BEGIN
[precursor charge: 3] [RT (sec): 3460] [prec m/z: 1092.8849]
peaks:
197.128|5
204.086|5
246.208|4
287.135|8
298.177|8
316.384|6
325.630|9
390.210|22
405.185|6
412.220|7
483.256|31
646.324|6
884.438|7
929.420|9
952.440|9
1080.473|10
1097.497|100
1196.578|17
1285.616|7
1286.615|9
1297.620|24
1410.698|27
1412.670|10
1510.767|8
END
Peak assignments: 1097.497 (y9); 483.256 (PVTNA internal); 1410.698 (y12); 1297.620 (y11); 390.210 (y3); 1196.578 (y10); 1080.473 (y9-NH3); 1286.615 (b11 iso1); 952.440 (b8); 929.420 (y7); 298.177 (PVT internal); 287.135 (TNA internal); 412.220 (PVTN internal); 1285.616 (b11); 884.438 (b16 2+); 405.185 (b3); 197.128 (PV internal)
Assignment: M(ox)KEIAEAYLGYPVTNAVITVPAYFNDSQR
Estimated confidence: 90%
Modified residues: oxidation on M1; Formula: C148H226N36O46S; Mass error: +4.8 ppm; Bond coverage: 10 of 28; Order taken from the database: M1-E3, I4-Y8, L9-Y11, P12-A16, P21-A22, Y23-D26, S27-R29

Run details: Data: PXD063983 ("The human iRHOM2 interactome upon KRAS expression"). Organism of origin: Homo sapiens. Sample conditions: material: cells (anti-HA immunoprecipitate); genotype: HA-iRhom2 wild type; treatment: GFP control; medium: DMEM high glucose with 10% FBS; extract: anti-HA pull-down, on-bead tryptic digest. Protein digestion was performed with trypsin. The spectra come from Q Exactive, and fragmentation was by HCD.